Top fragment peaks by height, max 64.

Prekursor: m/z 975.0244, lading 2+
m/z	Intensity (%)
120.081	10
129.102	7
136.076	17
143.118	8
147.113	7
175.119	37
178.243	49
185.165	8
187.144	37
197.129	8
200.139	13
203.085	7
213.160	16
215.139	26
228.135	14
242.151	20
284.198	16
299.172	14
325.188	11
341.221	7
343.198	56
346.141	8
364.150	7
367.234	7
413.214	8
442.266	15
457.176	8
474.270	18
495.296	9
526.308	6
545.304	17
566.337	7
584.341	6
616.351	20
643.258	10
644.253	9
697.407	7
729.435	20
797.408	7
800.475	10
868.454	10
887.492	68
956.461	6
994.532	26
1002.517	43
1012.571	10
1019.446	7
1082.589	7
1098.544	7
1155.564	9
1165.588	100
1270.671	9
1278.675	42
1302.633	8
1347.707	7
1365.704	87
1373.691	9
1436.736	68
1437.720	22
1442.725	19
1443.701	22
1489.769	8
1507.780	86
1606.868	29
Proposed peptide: TLQVAASLYDSALAAGIER
Match confidence: 99%
Elemental formula: C85H141N23O29
Error: +3.9 ppm
Backbone bonds with an ion: 15 of 18
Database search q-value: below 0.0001
Peak annotations:
ion	m/z
y1	175.119
y4	474.270
y5	545.304
y6	616.351
y7	729.435
y8	800.475
y9	887.492
y10	1002.517
y11	1165.588
y12	1278.675
y13	1365.704
y14	1436.736
y15	1507.780
y16	1606.868
b2	215.139
b3	343.198
b4	442.266
b6	584.341
y13-H2O	1347.707
y15-H2O	1489.769
b2-H2O	197.129
b3-H2O	325.188
b5-H2O	495.296
b6-H2O	566.337
a2	187.144
QV-CO internal	200.139
QV internal	228.135
LQ internal	242.151
QVA internal	299.172
LQV internal	341.221
Y immonium	136.076

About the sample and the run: The sample is from Moorella thermoacetica ATCC 39073. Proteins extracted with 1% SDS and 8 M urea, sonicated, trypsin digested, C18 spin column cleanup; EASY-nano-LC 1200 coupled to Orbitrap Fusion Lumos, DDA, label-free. Sample details: strain: ATCC 39073. The protease used was trypsin. Data were collected with HCD fragmentation on Orbitrap Fusion Lumos.